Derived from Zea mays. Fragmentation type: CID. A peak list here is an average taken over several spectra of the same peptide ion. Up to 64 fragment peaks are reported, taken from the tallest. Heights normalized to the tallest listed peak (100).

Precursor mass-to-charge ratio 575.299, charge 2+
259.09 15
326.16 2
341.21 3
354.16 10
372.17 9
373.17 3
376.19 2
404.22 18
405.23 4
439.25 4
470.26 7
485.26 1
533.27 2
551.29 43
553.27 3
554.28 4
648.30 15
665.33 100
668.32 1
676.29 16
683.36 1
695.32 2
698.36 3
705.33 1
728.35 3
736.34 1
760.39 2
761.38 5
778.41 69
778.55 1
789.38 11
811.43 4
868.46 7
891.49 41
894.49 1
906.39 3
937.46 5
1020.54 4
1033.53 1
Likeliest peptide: EELLNFTQR, secure
Modified residues: none
Calculated monoisotopic mass: 1148.5826 Da
Intensity explained: 83%
Residues whose order the peaks leave open: T7-R9
Fragment matches:
259.09 15 b2
326.16 2 n/a
341.21 3 internal LLN
354.16 10 b3-H2O
372.17 9 b3
373.17 3 b3 isotope
376.19 2 n/a
404.22 18 y3
405.23 4 y3 isotope
439.25 4 n/a
470.26 7 internal ELLN
485.26 1 b4
533.27 2 y4-H2O
551.29 43 y4
553.27 3 n/a
554.28 4 n/a
648.30 15 y5-NH3
665.33 100 y5
668.32 1 n/a
676.29 16 n/a
683.36 1 n/a
695.32 2 n/a
698.36 3 n/a
705.33 1 n/a
728.35 3 b6-H2O
736.34 1 n/a
760.39 2 y6-H2O
761.38 5 y6-NH3
778.41 69 y6
778.55 1 n/a
789.38 11 n/a
811.43 4 n/a
868.46 7 n/a
891.49 41 y7
894.49 1 n/a
906.39 3 n/a
937.46 5 n/a
1020.54 4 y8
1033.53 1 n/a